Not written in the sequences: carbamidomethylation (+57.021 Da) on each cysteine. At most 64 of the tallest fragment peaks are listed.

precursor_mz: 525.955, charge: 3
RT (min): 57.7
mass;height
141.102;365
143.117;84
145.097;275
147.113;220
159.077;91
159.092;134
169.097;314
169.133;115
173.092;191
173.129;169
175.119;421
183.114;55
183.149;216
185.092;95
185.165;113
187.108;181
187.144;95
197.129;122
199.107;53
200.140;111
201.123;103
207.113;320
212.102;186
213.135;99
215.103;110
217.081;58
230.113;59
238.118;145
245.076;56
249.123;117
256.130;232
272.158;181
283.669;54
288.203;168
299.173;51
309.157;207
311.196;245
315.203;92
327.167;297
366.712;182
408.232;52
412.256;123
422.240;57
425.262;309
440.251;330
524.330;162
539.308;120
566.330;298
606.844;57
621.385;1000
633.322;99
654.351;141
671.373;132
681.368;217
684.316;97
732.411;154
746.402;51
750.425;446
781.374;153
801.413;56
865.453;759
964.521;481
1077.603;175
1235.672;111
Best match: ATPASALVDEPVHIR
Assignment confidence: 0.99
Modifications: none | Molecular formula: C69H114N20O22 | Cleavages seen: 11 of 14 | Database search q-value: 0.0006 | Protein match: Bile acid-CoA:amino acid N-acyltransferase (BAAT, F7CVD9) | Measured neutral mass: 1574.843 Da | Stretches of unproven order: A1-T2, P3-A4, S5-A6
Marked peaks:
141.102 → internal-PA-CO
145.097 → a2
159.077 → internal-AS
169.097 → internal-PA
169.133 → internal-PV-CO
173.092 → b2
175.119 → y1
187.108 → internal-VD-CO
197.129 → internal-PV
199.107 → internal-TP
212.102 → internal-ASA-H2O
213.135 → y3 2+
215.103 → internal-VD
217.081 → internal-DE-CO
230.113 → internal-ASA
238.118 → internal-PAS-H2O
245.076 → internal-DE
256.130 → internal-PAS
272.158 → internal-SAL
288.203 → y2
311.196 → y5 2+
327.167 → internal-PASA
366.712 → y6-H2O 2+
408.232 → y3-NH3
425.262 → y3
440.251 → internal-PASAL
524.330 → y4
539.308 → y9 2+
621.385 → y5
732.411 → y6-H2O
750.425 → y6
865.453 → y7
964.521 → y8
1077.603 → y9
1235.672 → y11

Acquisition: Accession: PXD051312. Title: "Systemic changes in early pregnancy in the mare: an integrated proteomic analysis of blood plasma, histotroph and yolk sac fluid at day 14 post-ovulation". Material from Equus caballus was analysed. Proteolysis: trypsin. Fragmentation type: HCD.